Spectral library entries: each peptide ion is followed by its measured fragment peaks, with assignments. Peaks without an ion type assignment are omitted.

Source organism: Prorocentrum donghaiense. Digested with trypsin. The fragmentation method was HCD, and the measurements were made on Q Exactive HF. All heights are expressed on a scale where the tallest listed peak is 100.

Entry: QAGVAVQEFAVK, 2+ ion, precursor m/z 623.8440
101.071 / 37 (a1), 102.055 / 9 (immonium E), 120.081 / 100 (immonium F), 129.066 / 10 (int AG),
129.102 / 85 (y1-H2O), 130.086 / 67 (y1-NH3), 143.118 / 74 (int VA-CO), 147.113 / 82 (y1),
171.112 / 28 (int VA), 191.118 / 18 (int FA-CO), 200.139 / 8 (int VQ-CO), 219.113 / 9 (int FA),
228.134 / 9 (int VQ), 246.181 / 36 (y2), 258.108 / 20 (int QE), 317.218 / 26 (y3),
338.183 / 11 (b4-H2O), 339.165 / 64 (b4-NH3), 357.175 / 8 (int VQE), 409.219 / 9 (b5-H2O),
410.203 / 40 (b5-NH3), 464.288 / 27 (y4), 508.285 / 9 (b6-H2O), 593.328 / 19 (y5),
704.362 / 21 (y6-NH3), 721.389 / 34 (y6), 765.390 / 10 (b8-H2O), 820.456 / 45 (y7),
891.492 / 64 (y8), 912.454 / 8 (b9-H2O), 983.498 / 8 (b10-H2O)
Certainty: 85%
Not ruled out: QGAVAVQEFAVK (prob. 10%)

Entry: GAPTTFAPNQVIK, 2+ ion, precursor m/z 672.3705
101.071 / 38 (a2), 120.081 / 66 (immonium F), 129.066 / 13 (b2), 129.102 / 89 (y1-H2O),
130.086 / 38 (y1-NH3), 147.112 / 77 (y1), 226.117 / 19 (b3), 260.197 / 22 (y2),
283.142 / 15 (int APN), 340.162 / 39 (int PNQ), 439.228 / 35 (int PNQV), 552.310 / 8 (int PNQVI),
698.418 / 100 (y6), 769.455 / 74 (y7), 916.519 / 51 (y8), 1017.575 / 53 (y9),
1118.618 / 25 (y10)
Certainty: 99%

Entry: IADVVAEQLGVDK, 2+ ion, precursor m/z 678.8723
101.071 / 16 (immonium Q), 102.055 / 4 (immonium E), 129.102 / 27 (y1-H2O), 130.086 / 11 (y1-NH3),
147.112 / 20 (y1), 157.097 / 3 (int GV), 157.133 / 52 (a2), 159.077 / 4 (int AD-CO),
171.113 / 4 (int VA), 171.149 / 5 (int VV-CO), 173.091 / 4 (int AE-CO), 183.076 / 4 (int AE-H2O),
185.128 / 48 (b2), 187.071 / 4 (int AD), 187.107 / 31 (int DV-CO), 199.143 / 4 (int VV),
201.087 / 5 (int AE), 215.102 / 16 (int DV), 242.148 / 6 (int QL), 262.139 / 21 (y2),
286.140 / 24 (int ADV), 300.154 / 100 (b3), 329.145 / 6 (int AEQ), 361.207 / 4 (y3),
371.231 / 25 (a4), 385.207 / 15 (int ADVV), 399.224 / 14 (b4), 418.228 / 26 (y4),
531.313 / 20 (y5), 659.366 / 11 (y6), 770.398 / 4 (y7-H2O), 788.407 / 13 (y7),
859.451 / 56 (y8), 958.514 / 46 (y9), 1172.610 / 22 (y11), 1243.649 / 7 (y12)
Certainty: 99%

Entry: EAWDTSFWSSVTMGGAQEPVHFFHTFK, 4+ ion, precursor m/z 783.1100
101.071 / 9 (immonium Q), 104.053 / 16 (immonium M), 110.071 / 6 (immonium H), 120.081 / 24 (immonium F),
129.102 / 9 (y1-H2O), 147.112 / 9 (y1), 159.091 / 100 (immonium W), 173.091 / 13 (a2),
183.076 / 7 (b2-H2O), 186.087 / 5 (int GGA), 200.102 / 5 (int AQ), 201.086 / 9 (b2),
201.123 / 5 (int VT), 205.100 / 15 (int TM-CO), 217.081 / 5 (int DT), 233.094 / 6 (int TM),
270.143 / 5 (int SVT-H2O), 274.117 / 4 (int WS), 288.155 / 4 (int SVT), 294.180 / 10 (y2),
302.111 / 8 (int WD), 314.145 / 6 (int GGAQ), 334.153 / 5 (int FW), 369.152 / 8 (b3-H2O),
387.165 / 4 (b3), 395.228 / 10 (y3), 403.159 / 7 (int WDT), 421.186 / 4 (int SFW),
484.181 / 5 (b4-H2O), 532.286 / 8 (y4), 585.229 / 9 (b5-H2O), 603.245 / 4 (b5),
672.263 / 5 (b6-H2O), 679.356 / 6 (y5), 801.388 / 6 (y14(2+)), 819.329 / 8 (b7-H2O),
826.421 / 8 (y6), 837.339 / 6 (b7), 1159.603 / 26 (y9), 1288.646 / 6 (y10)
Certainty: 99%

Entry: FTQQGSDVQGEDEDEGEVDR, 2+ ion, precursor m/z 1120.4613
101.071 / 56 (immonium Q), 120.081 / 44 (immonium F), 175.119 / 49 (y1), 221.127 / 17 (a2),
230.112 / 16 (int TQ), 231.113 / 26 (b2-H2O), 249.122 / 14 (b2), 257.124 / 33 (int QQ),
290.145 / 24 (y2), 358.171 / 12 (int TQQ), 359.171 / 31 (b3-H2O), 377.180 / 11 (b3),
388.143 / 10 (int QGSD), 389.211 / 28 (y3), 505.237 / 16 (b4), 518.253 / 6 (y4),
562.262 / 5 (b5), 575.278 / 39 (y5), 686.310 / 8 (y6-H2O), 704.317 / 38 (y6),
764.317 / 6 (b7), 819.343 / 26 (y7), 863.385 / 5 (b8), 948.378 / 19 (y8),
1192.452 / 14 (y10), 1249.480 / 100 (y11), 1359.526 / 13 (y12-H2O), 1360.512 / 36 (y12-NH3),
1377.537 / 49 (y12), 1476.599 / 28 (y13), 1591.622 / 15 (y14), 1678.658 / 15 (y15),
1735.680 / 36 (y16), 1863.737 / 5 (y17)
Certainty: 98%